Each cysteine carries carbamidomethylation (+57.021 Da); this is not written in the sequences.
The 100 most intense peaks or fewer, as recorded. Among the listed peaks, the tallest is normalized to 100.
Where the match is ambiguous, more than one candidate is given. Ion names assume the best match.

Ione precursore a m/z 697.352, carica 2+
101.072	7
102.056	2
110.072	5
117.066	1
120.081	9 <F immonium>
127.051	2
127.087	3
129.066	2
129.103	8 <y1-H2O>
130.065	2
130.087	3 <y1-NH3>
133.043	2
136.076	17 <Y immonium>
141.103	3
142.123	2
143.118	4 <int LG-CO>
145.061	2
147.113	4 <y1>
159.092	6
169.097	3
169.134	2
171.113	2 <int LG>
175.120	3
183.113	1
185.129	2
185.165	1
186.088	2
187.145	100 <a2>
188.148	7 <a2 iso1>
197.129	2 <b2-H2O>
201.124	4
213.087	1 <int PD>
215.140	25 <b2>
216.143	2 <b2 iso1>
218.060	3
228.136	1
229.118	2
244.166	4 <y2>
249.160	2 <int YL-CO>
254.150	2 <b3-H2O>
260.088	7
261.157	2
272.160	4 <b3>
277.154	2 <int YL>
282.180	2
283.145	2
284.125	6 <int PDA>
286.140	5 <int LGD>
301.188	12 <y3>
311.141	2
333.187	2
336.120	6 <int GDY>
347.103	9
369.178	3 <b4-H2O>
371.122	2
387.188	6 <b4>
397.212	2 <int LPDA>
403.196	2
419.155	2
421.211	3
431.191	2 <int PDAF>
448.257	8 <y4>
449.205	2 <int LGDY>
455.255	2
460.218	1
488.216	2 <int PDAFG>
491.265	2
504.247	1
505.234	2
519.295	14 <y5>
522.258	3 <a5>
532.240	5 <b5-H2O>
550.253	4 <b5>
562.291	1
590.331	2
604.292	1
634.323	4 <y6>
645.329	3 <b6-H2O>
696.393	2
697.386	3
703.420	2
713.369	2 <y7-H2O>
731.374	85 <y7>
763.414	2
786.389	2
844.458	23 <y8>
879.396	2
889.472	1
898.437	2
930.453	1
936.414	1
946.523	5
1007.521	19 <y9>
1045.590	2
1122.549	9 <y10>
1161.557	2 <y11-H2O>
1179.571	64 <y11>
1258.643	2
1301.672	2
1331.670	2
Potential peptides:
1. TLGDYLPDAFGPK	very high, 99%
Modified residues: none
Molecular formula: C65H96N14O20
Matched intensity: 77%
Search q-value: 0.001
Species: Enterobacter cloacae
Peptide ends: one end was not made by the enzyme
Order taken from the database: T1-L2

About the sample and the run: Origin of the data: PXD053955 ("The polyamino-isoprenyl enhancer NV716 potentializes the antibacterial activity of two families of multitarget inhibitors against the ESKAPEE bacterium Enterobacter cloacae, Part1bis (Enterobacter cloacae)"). The specimen is from Enterobacter cloacae. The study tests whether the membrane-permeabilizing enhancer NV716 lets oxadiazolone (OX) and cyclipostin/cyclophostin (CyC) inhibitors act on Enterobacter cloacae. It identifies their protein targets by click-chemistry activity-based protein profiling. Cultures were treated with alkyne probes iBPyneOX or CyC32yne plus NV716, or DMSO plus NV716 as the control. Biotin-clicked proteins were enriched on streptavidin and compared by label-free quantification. Recorded for this sample: strain: ATCC 23355; material: cell lysate; extract: streptavidin enrichment of click-labelled proteins. Digestion of the proteins employed trypsin. The mass spectrometer was Q Exactive Plus. The software merged each recognised isotope cluster into one peak at charge 1.